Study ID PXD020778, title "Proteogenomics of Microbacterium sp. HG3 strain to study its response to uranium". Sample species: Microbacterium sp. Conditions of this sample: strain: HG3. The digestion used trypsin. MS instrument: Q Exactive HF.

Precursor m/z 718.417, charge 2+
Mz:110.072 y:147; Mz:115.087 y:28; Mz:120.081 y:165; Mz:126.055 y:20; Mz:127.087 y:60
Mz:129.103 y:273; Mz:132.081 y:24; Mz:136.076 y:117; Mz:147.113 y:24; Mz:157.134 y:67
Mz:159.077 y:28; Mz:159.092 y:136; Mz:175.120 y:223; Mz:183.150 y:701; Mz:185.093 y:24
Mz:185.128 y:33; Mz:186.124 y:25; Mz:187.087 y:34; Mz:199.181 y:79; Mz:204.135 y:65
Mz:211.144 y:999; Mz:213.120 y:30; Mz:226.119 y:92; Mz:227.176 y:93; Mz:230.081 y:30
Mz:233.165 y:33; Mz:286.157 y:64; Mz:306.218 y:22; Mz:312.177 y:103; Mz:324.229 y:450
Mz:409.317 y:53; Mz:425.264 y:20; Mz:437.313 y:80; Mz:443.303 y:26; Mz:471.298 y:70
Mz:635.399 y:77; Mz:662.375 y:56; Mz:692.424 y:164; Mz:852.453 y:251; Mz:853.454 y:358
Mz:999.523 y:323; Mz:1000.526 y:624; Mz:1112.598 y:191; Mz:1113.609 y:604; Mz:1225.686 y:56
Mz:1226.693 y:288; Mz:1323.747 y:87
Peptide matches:
* IPILFC(cam)GPLLHR (near certain, 99%)
Modifications: carbamidomethylation on C6; Elemental formula: C68H110N18O14S; Theoretical neutral mass: 1434.8170 Da; Matched intensity: 57%; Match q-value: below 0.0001; Protein match: UDP-N-acetylglucosamine 1-carboxyvinyltransferase (murA, A0ACD4B1I0); Location: 114-125; Residues whose order the peaks leave open: I1-P2, P8-L9
Explained peaks:
b2	211.144
a2	183.150
b3	324.229
y8	999.523
y7	852.453
y1	175.120
y9	1112.598
imm(F)	120.081
y6	692.424
imm(H)	110.072
y2	312.177
int. IL	227.176
b4	437.313
int. IL-CO	199.181
y5	635.399
int. PILF	471.298
y10	1225.686
a4	409.317
b3-H2O	306.218
y3	425.264